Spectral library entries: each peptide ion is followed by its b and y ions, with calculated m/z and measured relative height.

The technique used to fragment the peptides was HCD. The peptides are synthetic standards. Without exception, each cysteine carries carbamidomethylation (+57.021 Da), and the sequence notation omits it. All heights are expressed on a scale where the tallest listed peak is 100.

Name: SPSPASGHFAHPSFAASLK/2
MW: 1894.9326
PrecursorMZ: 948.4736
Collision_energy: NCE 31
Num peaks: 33
147.113 17 y1
185.092 32 b2
260.197 6 y2
272.124 15 b3
347.229 26 y3
418.266 21 y4
440.214 9 b5
489.303 18 y5
630.791 8 b13++
685.354 7 y13++
704.326 10 b14++
721.326 11 b8
723.404 7 y7
728.870 21 y14++
739.844 28 b15++
775.363 15 b16++
812.915 99 y16++
818.879 21 b17++
820.456 100 y8
856.431 39 y17++
868.395 17 b9
875.421 7 b18++
957.515 21 y9
1028.552 30 y10
1076.491 50 b11
1175.621 28 y11
1312.680 13 y12
1369.701 19 y13
1456.733 16 y14
1527.770 6 y15
1549.718 8 b16
1624.823 14 y16
1711.855 17 y17

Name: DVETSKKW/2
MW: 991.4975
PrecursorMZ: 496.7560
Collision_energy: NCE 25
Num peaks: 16
205.097 38 y1
215.103 100 b2
325.187 3 y5++
333.192 19 y2
344.145 26 b3
389.708 85 y6++
394.711 1 b7++
439.243 56 y7++
445.193 9 b4
461.287 7 y3
532.225 2 b5
548.319 20 y4
649.367 50 y5
660.320 1 b6
778.409 87 y6
788.415 24 b7

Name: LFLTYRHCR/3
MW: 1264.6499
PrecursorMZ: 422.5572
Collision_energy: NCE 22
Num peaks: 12
175.119 1 y1
261.160 9 b2
314.658 1 y4++
335.150 1 y2
374.244 1 b3
396.190 2 y5++
446.714 12 y6++
472.209 1 y3
475.292 1 b4
503.256 100 y7++
546.276 1 b8++
576.790 51 y8++

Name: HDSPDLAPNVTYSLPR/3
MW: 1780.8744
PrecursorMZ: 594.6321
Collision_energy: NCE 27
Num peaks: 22
175.119 3 y1
253.093 6 b2
272.172 10 y2
318.179 1 y5++
333.148 3 b6++
340.125 5 b3
368.667 6 b7++
385.256 7 y3
417.193 4 b8++
472.288 28 y4
474.215 1 b9++
523.785 100 y9++
552.205 21 b5
559.304 6 y10++
574.273 5 b11++
635.351 48 y5
665.289 39 b6
736.326 80 b7
835.467 21 y7
947.422 19 b9
949.510 16 y8
1046.563 36 y9

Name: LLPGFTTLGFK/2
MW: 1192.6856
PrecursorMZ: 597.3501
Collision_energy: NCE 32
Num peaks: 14
147.113 3 y1
227.175 7 b2
294.181 1 y2
351.203 4 y3
407.229 1 y7++
464.287 3 y4
484.266 100 y9++
540.808 1 y10++
565.334 4 y5
666.382 8 y6
813.451 11 y7
870.472 27 y8
967.525 32 y9
1080.609 1 y10

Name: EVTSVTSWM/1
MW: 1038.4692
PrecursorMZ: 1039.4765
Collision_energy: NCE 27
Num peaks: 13
229.118 40 b2
330.166 62 b3
336.138 100 y2
417.198 89 b4
423.170 24 y3
516.266 85 b5
524.217 57 y4
617.314 82 b6
623.286 24 y5
704.346 32 b7
710.318 8 y6
811.365 11 y7
890.425 15 b8

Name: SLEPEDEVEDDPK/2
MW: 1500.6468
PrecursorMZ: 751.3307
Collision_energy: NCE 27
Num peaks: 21
147.113 2 y1
201.123 64 b2
244.166 43 y2
330.166 21 b3
359.193 4 y3
474.219 6 y4
538.225 1 y9++
556.261 1 b5
586.751 100 y10++
603.262 15 y5
651.273 5 y11++
671.288 1 b6
702.330 10 y6
800.331 1 b7
831.373 6 y7
899.399 1 b8
946.400 12 y8
1075.443 6 y9
1172.495 85 y10
1258.496 1 b11
1301.538 9 y11